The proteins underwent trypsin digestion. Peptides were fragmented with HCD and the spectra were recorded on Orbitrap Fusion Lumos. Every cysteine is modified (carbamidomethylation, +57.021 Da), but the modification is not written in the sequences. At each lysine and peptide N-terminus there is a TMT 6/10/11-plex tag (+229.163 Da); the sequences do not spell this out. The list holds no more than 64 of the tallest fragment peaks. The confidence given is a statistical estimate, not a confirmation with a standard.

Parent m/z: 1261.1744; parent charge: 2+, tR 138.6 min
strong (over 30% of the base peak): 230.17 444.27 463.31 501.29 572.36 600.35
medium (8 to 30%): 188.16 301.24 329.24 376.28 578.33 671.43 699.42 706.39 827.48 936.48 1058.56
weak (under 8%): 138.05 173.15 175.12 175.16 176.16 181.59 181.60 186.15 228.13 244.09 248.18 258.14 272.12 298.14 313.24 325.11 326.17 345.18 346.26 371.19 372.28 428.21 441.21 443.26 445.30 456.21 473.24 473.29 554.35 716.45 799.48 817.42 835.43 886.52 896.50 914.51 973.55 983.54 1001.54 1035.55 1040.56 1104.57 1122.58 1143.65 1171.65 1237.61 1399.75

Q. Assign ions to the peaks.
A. 376.28: y1 +K, 463.31: y2 +S, 578.33: y3 +D, 706.39: y4 +Q, 835.43: y5 +E, 936.48: y6 +T, 1035.55: y7 +V, 1122.58: y8 +S, 1237.61: y9 +D, 329.24: b1 +V, 444.27: b2 +D, 501.29: b3 +G, 600.35: b4 +V, 699.42: b5 +V, 827.48: b6 +Q, 914.51: b7 +S, 1001.54: b8 +S, 1058.56: b9 +G, 1171.65: b10 +I, 1399.75: b12 +LD, 445.30: y2-H2O, 817.42: y5-H2O, 1104.57: y8-H2O, 896.50: b7-H2O, 983.54: b8-H2O, 1040.56: b9-H2O, 301.24: a1, 473.29: a3, 572.36: a4, 671.43: a5, 799.48: a6, 886.52: a7, 973.55: a8, 1143.65: a10, 228.13: int. VQ, 244.09: int. QD, 258.14: int. SGI, 272.12: int. DGV, 345.18: int. SSGI, 371.19: int. DGVV, 230.17: cleaved tag

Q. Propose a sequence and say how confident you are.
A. VDGVVQSSGILDSVTEQDSK, probability 99%

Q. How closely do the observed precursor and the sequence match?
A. The error is +0.7 ppm, given a calculated m/z of 1261.1735.

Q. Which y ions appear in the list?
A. y1, y2, y3, y4, y5, y6, y7, y8 and y9.